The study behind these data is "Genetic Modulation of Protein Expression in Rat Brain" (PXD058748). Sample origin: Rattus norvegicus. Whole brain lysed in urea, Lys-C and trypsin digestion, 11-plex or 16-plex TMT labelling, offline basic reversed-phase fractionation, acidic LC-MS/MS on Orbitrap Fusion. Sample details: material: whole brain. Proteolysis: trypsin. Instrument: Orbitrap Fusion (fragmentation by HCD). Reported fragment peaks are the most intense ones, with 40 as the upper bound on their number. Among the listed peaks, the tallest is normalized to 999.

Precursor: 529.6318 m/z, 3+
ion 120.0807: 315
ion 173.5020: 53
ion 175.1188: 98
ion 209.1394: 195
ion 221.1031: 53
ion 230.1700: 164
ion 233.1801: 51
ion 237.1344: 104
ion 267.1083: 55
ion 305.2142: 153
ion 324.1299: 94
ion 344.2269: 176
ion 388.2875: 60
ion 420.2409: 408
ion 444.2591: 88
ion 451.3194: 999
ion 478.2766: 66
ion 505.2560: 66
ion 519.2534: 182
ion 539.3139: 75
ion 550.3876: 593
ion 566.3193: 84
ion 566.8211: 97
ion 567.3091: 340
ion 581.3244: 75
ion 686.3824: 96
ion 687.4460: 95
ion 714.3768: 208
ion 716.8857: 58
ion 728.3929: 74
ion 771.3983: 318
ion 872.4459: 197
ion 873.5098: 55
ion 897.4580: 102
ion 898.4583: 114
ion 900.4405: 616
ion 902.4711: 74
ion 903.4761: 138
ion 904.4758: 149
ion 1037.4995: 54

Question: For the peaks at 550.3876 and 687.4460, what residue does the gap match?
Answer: Between the peaks lies a gap of 137.0584, matching histidine (H), for which the residue mass is 137.0589.

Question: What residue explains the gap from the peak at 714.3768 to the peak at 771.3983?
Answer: The residue matching the gap of 57.0215 is glycine (G), residue mass 57.0215.

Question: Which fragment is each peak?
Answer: {"451.3194": "y1", "550.3876": "y2", "687.4460": "y3", "344.2269": "y3++", "873.5098": "y5", "420.2409": "b1", "567.3091": "b2", "714.3768": "b3", "771.3983": "b4", "900.4405": "b5", "1037.4995": "b6", "519.2534": "b6++", "539.3139": "a2", "686.3824": "a3", "872.4459": "a5", "209.1394": "internal HV-CO", "237.1344": "internal HV", "267.1083": "internal EH", "324.1299": "internal GEH", "120.0807": "Imm-F", "305.2142": "tag ion"}

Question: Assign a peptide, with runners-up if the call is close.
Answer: (tmtpro)-DFFGEHVK(tmtpro) (99%)